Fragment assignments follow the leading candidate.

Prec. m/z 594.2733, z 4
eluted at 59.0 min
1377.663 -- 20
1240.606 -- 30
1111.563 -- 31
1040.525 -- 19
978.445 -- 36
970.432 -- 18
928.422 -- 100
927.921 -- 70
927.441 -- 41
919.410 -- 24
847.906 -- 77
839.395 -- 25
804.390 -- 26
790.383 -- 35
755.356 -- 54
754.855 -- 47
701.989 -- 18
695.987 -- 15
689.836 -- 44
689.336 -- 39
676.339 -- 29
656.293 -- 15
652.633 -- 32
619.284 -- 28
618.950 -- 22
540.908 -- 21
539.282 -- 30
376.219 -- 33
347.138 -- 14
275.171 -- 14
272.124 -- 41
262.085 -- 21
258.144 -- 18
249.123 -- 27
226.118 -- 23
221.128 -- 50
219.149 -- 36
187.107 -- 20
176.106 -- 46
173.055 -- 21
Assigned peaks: y2 275.171; y3 376.219; y4 539.282; y5 676.339; y5 3+ 226.118; y6 790.383; y7 927.441; y8 1040.525; y9 1111.563; y10 1240.606; y11 1377.663; y11 2+ 689.336; y12 2+ 754.855; y13 2+ 804.390; y14 2+ 847.906; y15 2+ 927.921; y15 3+ 618.950; y16 2+ 978.445; y16 3+ 652.633; b2 173.055; b3 272.124; y2-NH3 258.144; y14-NH3 2+ 839.395; y15-NH3 2+ 919.410; int(SV) 187.107; int(FT-CO) 221.128; int(FT) 249.123; int(TC(cam)) 262.085; int(C(cam)SV) 347.138; y15 3+ isotope 619.284; y11 2+ isotope 689.836; y12 2+ isotope 755.356; y15 2+ isotope 928.422
Shortlist:
#1 GDVFTC(cam)SVMHEALHNHYTQK: near certain, 99%
Modifications: carbamidomethylation on C6; Intensity explained: 87%; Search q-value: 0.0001; Precursor neutral mass: 2373.064 Da

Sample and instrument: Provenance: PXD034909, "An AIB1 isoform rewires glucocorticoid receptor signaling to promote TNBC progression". Origin (species): Homo sapiens. The study examines alternative splicing of the NCOA3/AIB1 coactivator and identifies a murine isoform lacking exon 5 (AIB1∆5). The isoform was expressed in HEK-293T cells, immunoprecipitated with an AIB1 antibody and analysed by mass spectrometry to map its N-terminal start site. Conditions of this sample: strain: HEK-293T; material: cells; genotype: transient overexpression of murine AIB1 exon 5 skipped isoform (AIB1∆5); time: 24 h after transfection; treatment: pull-down with anti-AIB1 antibody; extract: AIB1 immunoprecipitate. Proteins were proteolysed with trypsin. Spectra were recorded on Orbitrap Fusion Lumos using HCD fragmentation.